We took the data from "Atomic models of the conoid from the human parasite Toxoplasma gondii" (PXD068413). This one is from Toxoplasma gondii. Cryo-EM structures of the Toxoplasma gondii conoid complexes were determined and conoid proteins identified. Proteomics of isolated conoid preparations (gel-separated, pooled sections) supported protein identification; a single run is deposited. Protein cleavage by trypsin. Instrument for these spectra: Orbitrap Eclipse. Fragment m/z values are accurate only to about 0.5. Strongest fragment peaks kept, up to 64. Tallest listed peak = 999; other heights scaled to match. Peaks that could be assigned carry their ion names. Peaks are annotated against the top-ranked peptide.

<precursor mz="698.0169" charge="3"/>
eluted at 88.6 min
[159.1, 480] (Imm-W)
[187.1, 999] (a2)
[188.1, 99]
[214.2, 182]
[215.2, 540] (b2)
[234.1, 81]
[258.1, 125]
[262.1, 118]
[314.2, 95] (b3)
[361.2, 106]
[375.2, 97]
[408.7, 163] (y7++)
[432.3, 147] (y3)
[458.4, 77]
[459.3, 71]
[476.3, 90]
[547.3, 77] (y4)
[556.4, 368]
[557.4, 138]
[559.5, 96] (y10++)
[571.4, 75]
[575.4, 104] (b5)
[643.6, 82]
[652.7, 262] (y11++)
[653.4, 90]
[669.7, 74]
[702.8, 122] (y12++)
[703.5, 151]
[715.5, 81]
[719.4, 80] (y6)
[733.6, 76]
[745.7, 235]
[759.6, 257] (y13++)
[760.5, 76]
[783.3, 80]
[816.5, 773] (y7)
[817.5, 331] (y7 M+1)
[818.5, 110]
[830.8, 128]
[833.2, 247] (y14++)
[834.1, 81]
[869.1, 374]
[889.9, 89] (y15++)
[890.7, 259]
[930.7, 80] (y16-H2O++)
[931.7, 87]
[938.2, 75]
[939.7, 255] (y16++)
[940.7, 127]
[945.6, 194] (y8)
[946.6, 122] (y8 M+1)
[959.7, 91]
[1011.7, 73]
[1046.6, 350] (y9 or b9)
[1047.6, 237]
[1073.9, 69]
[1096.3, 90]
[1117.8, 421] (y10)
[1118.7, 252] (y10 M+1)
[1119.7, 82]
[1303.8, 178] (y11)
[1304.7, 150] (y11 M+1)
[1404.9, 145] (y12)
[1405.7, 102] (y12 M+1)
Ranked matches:
* DVVNFLTWATEPTADERK: 99%
Chemical formula: C93H142N24O31; Calculated monoisotopic mass: 2091.0273 Da; Precursor mass error: +0.8 ppm; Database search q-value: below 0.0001; Residues the ladder does not order: D1-V2, A9-T10, T13-A14, E16-K18